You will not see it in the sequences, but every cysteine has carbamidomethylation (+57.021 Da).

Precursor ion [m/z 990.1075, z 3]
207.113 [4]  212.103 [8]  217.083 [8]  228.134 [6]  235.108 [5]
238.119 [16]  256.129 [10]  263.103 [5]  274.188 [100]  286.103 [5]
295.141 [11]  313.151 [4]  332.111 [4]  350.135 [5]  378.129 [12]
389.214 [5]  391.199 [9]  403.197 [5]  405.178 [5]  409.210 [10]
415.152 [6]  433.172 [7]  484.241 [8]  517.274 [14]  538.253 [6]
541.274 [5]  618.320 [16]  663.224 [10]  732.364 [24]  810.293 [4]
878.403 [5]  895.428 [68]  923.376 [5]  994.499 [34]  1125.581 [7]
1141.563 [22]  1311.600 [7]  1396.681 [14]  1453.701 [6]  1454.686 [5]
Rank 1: ESSFDDFLSEDTAAGPGTFVYNTGADVR (0.90)
Mods: none | Chemical formula: C129H186N32O49 | Mass error: -1.3 ppm | Bond coverage: 11 of 27 | Source protein: Uncharacterized protein (SMACR_00857, A0A8S9A687) | Species: Sordaria macrospora | Residues the ladder does not order: E1-S2, S3-A14, P16-T18, G24-A25, V27-R28
Interpreted peaks:
207.113 [4][internal SF-CO]  212.103 [8][internal GPG]  217.083 [8][b2]  228.134 [6][unassigned]  235.108 [5][internal SF]
238.119 [16][internal PGT-H2O]  256.129 [10][internal PGT]  263.103 [5][internal FD]  274.188 [100][y2]  286.103 [5][b3-H2O]
295.141 [11][unassigned]  313.151 [4][internal GPGT]  332.111 [4][internal SED]  350.135 [5][internal SFD]  378.129 [12][internal FDD]
389.214 [5][y3]  391.199 [9][unassigned]  403.197 [5][internal PGTF]  405.178 [5][unassigned]  409.210 [10][unassigned]
415.152 [6][unassigned]  433.172 [7][b4-H2O]  484.241 [8][unassigned]  517.274 [14][y5]  538.253 [6][unassigned]
541.274 [5][unassigned]  618.320 [16][y6]  663.224 [10][b6-H2O]  732.364 [24][y7]  810.293 [4][b7-H2O]
878.403 [5][y8-NH3]  895.428 [68][y8]  923.376 [5][b8-H2O]  994.499 [34][y9]  1125.581 [7][unassigned]
1141.563 [22][y10]  1311.600 [7][unassigned]  1396.681 [14][y13]  1453.701 [6][y14]  1454.686 [5][unassigned]

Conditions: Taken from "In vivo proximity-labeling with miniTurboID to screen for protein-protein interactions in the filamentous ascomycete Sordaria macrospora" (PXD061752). The sample comes from Sordaria macrospora. Sample conditions: material: mycelium, biotin affinity-enriched proteins; medium: Biomalt maize medium. The proteins were cleaved with trypsin. The measurements were made on Q Exactive HF. Fragment peaks have been charge-reduced to 1+ wherever their charge could be determined.